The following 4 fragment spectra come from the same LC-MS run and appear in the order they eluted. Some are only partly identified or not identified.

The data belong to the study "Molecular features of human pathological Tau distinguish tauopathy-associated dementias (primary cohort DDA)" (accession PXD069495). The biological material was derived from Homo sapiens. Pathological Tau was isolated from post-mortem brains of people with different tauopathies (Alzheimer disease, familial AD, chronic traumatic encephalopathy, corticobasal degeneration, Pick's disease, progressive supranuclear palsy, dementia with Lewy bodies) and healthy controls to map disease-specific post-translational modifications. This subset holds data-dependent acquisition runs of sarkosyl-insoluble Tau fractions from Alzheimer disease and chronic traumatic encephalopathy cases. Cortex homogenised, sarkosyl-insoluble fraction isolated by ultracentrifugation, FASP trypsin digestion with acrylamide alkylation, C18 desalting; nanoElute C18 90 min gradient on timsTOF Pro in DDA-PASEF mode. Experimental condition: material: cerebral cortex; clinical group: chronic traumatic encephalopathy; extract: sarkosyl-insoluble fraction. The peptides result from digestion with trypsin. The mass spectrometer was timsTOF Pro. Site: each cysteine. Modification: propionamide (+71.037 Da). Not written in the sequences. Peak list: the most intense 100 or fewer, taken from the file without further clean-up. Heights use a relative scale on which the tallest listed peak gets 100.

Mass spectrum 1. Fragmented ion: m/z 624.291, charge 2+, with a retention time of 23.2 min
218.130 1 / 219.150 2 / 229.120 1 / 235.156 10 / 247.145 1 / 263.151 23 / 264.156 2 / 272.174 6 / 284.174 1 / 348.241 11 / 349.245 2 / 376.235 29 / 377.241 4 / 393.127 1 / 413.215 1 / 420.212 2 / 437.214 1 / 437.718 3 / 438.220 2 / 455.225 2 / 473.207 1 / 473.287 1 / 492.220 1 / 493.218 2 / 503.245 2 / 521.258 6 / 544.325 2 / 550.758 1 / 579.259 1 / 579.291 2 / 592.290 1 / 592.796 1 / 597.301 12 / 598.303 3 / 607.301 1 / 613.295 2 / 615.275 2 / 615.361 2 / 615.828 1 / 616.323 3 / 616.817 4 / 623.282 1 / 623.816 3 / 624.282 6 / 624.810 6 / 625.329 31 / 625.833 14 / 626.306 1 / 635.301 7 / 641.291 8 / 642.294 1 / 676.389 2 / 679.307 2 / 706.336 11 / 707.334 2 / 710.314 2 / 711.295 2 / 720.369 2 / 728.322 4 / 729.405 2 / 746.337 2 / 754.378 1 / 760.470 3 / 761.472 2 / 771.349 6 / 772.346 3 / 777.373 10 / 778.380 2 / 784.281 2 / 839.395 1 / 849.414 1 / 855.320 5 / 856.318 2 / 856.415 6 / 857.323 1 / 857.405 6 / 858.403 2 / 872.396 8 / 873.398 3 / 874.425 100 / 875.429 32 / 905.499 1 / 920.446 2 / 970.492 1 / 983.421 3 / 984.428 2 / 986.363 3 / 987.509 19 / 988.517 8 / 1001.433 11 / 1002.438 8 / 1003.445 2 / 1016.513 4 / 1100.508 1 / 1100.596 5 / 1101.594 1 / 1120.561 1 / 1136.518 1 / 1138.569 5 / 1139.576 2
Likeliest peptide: FVETCPSEHK - high
Modified residues: only the fixed ones
Matched intensity: 13%
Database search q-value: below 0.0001
Annotated peaks: a2 (219.150); b2 (247.145); y2 (284.174); y3 (413.215); y8-H2O^2 (492.220); y9^2 (550.758); y5-H2O (579.291); y5 (597.301); y5 isotope (598.303); y6 (771.349); y6 isotope (772.346); y7 (872.396); y7 isotope (873.398); y8-H2O (983.421); y8-H2O isotope (984.428); y8 (1001.433); y8 isotope (1002.438); y8 2nd isotope (1003.445); y9 (1100.508)

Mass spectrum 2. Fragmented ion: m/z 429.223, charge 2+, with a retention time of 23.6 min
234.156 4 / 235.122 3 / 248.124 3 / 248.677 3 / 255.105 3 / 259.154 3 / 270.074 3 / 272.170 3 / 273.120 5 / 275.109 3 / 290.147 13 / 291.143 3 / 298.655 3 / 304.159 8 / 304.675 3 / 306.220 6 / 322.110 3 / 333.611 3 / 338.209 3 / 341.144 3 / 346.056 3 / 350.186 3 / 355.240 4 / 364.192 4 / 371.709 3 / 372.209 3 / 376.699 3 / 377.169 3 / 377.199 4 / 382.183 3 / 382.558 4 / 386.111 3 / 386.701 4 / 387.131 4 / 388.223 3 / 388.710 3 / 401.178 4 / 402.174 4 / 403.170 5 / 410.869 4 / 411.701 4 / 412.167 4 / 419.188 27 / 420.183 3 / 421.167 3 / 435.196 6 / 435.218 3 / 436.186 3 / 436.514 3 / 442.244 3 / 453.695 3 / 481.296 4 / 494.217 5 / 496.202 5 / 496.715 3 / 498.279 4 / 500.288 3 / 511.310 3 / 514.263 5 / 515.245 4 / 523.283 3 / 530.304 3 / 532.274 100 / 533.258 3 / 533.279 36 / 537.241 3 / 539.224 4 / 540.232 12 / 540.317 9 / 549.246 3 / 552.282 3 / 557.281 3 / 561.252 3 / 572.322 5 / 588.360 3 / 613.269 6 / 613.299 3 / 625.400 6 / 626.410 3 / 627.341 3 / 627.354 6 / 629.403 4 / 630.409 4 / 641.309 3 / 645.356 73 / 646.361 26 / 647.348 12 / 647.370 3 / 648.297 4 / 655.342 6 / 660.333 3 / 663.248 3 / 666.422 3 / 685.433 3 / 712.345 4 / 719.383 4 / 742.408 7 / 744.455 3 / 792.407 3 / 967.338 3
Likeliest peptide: DPIIEDR - very high
Modified residues: none
Matched intensity: 49%
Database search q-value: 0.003
Annotated peaks: y2-NH3 (273.120); y2 (290.147); y6^2 (371.709); y3-H2O (401.178); y3 (419.188); y4-H2O (514.263); y4-NH3 (515.245); y4 (532.274); y4 isotope (533.279); y5-H2O (627.341); y5 (645.356); y5 isotope (646.361); y5 2nd isotope (647.370); y6 (742.408)

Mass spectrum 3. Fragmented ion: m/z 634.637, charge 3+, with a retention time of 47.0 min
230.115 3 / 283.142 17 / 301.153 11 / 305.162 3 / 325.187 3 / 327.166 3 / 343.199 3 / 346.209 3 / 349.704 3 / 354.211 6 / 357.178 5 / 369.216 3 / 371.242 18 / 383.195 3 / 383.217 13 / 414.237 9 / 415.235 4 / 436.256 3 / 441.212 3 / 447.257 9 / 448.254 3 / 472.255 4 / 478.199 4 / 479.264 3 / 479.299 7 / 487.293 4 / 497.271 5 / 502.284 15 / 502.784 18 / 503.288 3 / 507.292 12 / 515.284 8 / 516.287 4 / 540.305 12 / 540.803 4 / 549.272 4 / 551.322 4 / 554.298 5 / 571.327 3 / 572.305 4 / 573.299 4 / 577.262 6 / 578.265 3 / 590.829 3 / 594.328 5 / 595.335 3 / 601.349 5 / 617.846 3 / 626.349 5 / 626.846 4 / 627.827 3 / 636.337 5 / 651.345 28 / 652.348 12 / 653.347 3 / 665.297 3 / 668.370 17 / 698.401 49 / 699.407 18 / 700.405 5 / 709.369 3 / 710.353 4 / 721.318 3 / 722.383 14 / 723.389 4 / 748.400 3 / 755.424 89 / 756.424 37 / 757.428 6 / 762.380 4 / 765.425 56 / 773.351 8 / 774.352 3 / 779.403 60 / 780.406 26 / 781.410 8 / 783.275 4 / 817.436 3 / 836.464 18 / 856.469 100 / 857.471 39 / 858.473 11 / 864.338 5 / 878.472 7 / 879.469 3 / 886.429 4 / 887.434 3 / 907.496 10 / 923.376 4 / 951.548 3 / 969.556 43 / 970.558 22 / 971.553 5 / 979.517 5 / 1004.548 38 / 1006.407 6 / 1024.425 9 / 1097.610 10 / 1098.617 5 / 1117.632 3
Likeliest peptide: AAVN[Deamidated]GYSGSDTVGAGFTQAK - high
Modified residues: deamidation on N4
Matched intensity: 21%
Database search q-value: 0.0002
Annotated peaks: y3 (346.209); b4 (357.178); y4 (447.257); b6 (577.262); b6 isotope (578.265); y5 (594.328); y5 isotope (595.335); y6 (651.345); y6 isotope (652.348); y6 2nd isotope (653.347); b8 (721.318); y7 (722.383); y7 isotope (723.389); y8-NH3 (762.380); y16^2 (773.351); y8 (779.403); y8 isotope (780.406); y8 2nd isotope (781.410); y9 (878.472); y9 isotope (879.469); b10 (923.376); y10 (979.517); b11-H2O (1006.407); b11 (1024.425)

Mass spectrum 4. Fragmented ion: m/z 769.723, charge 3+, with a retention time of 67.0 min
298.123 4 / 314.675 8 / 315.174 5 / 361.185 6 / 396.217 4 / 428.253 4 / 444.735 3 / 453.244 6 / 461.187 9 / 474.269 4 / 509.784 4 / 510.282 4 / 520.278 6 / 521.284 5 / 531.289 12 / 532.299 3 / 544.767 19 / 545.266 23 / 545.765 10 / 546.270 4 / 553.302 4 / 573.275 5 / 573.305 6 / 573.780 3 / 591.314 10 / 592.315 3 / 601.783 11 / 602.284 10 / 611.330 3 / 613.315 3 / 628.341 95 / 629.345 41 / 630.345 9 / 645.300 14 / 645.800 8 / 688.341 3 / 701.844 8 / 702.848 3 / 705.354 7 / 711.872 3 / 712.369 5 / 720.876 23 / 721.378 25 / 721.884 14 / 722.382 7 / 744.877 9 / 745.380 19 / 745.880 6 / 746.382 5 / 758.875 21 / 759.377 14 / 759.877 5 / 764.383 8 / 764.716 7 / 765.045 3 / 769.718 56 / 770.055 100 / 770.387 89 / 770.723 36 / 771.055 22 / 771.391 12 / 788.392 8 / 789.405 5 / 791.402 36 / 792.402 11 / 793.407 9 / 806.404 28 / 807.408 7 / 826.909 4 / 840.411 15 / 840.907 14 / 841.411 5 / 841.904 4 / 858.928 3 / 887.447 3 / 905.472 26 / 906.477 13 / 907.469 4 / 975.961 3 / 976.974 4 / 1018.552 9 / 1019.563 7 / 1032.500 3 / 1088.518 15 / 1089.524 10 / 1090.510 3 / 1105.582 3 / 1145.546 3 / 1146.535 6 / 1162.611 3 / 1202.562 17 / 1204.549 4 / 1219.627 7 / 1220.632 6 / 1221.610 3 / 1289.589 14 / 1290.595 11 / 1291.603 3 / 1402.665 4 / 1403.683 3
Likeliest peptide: none found